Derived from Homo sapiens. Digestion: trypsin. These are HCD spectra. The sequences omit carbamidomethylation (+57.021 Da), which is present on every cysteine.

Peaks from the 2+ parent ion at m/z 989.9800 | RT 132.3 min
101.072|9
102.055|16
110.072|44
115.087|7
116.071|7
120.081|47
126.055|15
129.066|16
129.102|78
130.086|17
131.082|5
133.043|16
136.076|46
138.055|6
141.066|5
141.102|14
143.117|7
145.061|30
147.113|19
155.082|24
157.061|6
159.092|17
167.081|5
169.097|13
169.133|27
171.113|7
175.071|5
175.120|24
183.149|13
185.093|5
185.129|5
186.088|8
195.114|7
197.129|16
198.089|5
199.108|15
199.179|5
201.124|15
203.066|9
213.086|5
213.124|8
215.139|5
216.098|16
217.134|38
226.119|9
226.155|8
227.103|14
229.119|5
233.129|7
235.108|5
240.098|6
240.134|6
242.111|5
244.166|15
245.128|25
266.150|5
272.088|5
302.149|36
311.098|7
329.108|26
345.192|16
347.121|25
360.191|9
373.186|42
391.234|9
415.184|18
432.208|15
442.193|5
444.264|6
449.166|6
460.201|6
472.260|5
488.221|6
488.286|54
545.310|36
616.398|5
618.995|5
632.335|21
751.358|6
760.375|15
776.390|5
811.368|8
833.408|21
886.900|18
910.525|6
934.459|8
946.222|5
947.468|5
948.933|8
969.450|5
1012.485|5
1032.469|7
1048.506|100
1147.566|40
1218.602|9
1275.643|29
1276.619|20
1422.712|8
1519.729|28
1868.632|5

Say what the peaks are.
147.113 [y1 +K] | 391.234 [y3 +PF] | 488.286 [y4 +P] | 545.310 [y5 +G] | 632.335 [y6 +S] | 776.390 [y8 +GS] | 833.408 [y9 +G] | 934.459 [y10 +T] | 1048.506 [y12 +GG] | 1147.566 [y13 +V] | 1218.602 [y14 +A] | 1275.643 [y15 +G] | 1422.712 [y16 +F] | 1519.729 [y17 +P] | 760.375 [y17^2] | 145.061 [b2 +GS] | 347.121 [b4 +SD] | 460.201 [b5 +L] | 129.102 [y1-H2O] | 130.086 [y1-NH3] | 329.108 [b4-H2O] | 442.193 [b5-H2O] | 432.208 [a5] | 198.089 [internal-GGT-H2O] | 216.098 [internal-GGT] | 242.111 [internal-SGP] | 302.149 [internal-PFG] | 373.186 [internal-PFGA] | 120.081 [imm F]

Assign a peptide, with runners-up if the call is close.
#1 GSSDLPFGAVGGTGGSSGPPFK - almost certain